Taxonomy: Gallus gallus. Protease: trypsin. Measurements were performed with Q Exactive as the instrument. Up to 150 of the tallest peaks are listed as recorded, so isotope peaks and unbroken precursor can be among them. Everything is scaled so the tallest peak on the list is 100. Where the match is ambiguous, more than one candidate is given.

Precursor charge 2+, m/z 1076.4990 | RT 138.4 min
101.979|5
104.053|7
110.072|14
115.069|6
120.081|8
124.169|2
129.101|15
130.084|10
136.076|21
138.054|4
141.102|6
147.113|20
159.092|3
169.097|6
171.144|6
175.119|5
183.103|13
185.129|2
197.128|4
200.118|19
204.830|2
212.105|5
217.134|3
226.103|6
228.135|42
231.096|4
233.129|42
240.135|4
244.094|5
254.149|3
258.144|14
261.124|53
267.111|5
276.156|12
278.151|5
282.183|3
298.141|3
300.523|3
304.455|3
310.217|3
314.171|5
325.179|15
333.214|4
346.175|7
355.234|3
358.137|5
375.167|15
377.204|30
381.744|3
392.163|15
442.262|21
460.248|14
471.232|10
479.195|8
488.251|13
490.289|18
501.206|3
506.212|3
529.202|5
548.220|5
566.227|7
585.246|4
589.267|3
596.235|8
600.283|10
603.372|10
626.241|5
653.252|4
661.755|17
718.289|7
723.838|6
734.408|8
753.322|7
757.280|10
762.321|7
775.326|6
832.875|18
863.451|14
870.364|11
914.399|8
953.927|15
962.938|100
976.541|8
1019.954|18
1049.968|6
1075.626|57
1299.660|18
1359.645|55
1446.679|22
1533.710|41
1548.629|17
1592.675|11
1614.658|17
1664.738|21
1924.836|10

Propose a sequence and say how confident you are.
INPYMSSPC[Methylthio]HIEMILTEK, 99%

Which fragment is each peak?
immonium M = 104.053; immonium H = 110.072; y1-H2O+ = 129.101; y1-NH3+ = 130.084; immonium Y = 136.076; y1+ = 147.113; internal-NP = 212.105; b2+ = 228.135; internal-TE = 231.096; internal-PY-CO = 233.129; y2-H2O+ = 258.144; internal-PY = 261.124; y2+ = 276.156; internal-NPY = 375.167; y3+ = 377.204; internal-PYM = 392.163; internal-PYMS = 479.195; b4+ = 488.251; y4+ = 490.289; internal-PYMSS = 566.227; y5+ = 603.372; internal-PC[Methylthio]HIE = 626.241; y12++ = 723.838; y6+ = 734.408; internal-PC[Methylthio]HIEM = 757.280; b13++ = 775.326; y14++ = 832.875; y7+ = 863.451; y15++ = 914.399; y16-H2O++ = 953.927; y16++ = 962.938; y8+ = 976.541; y17++ = 1019.954; y11+ = 1359.645; y12+ = 1446.679; y13+ = 1533.710; y14+ = 1664.738

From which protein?
Large ribosomal subunit protein uL22 (LOC107049046, A0A1D5PR40), residues 136 to 153 (not unique: other genes encoding it, 2).

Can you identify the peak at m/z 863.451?
At m/z 863.451 the ion is y7+, which denotes the last 7 residues (EMILTEK), charge 1+.

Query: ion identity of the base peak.
mz=962.938; ion=y16++; description=the last 16 residues (PYMSSPCHIEMILTEK), charge 2+